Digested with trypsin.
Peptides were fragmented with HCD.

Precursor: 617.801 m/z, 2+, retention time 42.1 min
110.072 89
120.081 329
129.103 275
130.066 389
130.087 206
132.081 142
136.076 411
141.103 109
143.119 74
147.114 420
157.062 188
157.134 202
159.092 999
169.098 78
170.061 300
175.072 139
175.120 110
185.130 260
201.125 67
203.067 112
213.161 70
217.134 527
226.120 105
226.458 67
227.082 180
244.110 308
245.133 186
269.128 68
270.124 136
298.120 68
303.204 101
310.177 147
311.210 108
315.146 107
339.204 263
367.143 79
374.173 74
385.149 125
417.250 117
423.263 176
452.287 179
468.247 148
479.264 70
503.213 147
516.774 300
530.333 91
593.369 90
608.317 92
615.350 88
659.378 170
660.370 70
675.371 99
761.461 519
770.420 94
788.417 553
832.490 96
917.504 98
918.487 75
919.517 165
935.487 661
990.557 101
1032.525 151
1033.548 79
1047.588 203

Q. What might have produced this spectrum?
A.
1. SDPFEEINGVK (0.99)

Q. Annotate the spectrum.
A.
| m/z | ion |
|---|---|
| 147.114 | y1 |
| 303.204 | y3 |
| 417.250 | y4 |
| 530.333 | y5 |
| 659.378 | y6 |
| 788.417 | y7 |
| 935.487 | y8 |
| 468.247 | y8²⁺ |
| 516.774 | y9²⁺ |
| 203.067 | b2 |
| 129.103 | y1-H2O |
| 130.087 | y1-NH3 |
| 175.072 | a2 |
| 374.173 | internal PFE |
| 503.213 | internal PFEE |
| 120.081 | imm F |
Probably co-isolated: WGASAPAGIIYK (2+, m/z 617.33): b2 244.110, y2 310.177, b3 315.146, y3 423.263, y5 593.369, y7 761.461, y8 832.490, y11 1047.588